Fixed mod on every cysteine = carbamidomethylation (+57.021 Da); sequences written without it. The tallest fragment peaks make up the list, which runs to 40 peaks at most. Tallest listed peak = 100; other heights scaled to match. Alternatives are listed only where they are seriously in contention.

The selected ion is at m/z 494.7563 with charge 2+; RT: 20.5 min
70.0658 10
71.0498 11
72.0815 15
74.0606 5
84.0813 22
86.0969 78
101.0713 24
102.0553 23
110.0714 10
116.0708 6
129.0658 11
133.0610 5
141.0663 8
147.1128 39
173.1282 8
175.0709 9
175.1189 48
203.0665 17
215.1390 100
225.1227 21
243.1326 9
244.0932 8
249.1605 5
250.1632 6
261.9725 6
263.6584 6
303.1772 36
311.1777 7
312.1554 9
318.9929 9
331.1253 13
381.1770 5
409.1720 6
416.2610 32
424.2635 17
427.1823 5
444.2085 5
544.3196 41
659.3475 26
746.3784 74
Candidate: ELSDQIQR 0.99
Elemental formula: C40H69N13O16
Matched intensity: 73%
Bonds covered: 6 of 7
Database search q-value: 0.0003
Taxon: Canis lupus
Neutral mass: 987.498 Da
Peak labels:
86.0969,L/I immonium
101.0713,Q immonium
102.0553,a(1)
175.0709,int. SD-CO
175.1189,y(1)
203.0665,int. SD
215.1390,a(2)
225.1227,b(2)-H2O
243.1326,b(2)
244.0932,int. DQ
303.1772,y(2)
312.1554,b(3)-H2O
331.1253,int. SDQ
416.2610,y(3)
427.1823,b(4)-H2O
444.2085,int. LSDQ
544.3196,y(4)
659.3475,y(5)
746.3784,y(6)

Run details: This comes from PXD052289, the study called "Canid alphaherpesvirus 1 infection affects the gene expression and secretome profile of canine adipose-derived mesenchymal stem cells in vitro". Sample species: Canis lupus familiaris. Experimental condition: material: secretome (conditioned medium) of adipose-derived mesenchymal stem cells; medium: DMEM low glucose. Proteins were subjected to digestion with trypsin. Instrument: Q Exactive Plus.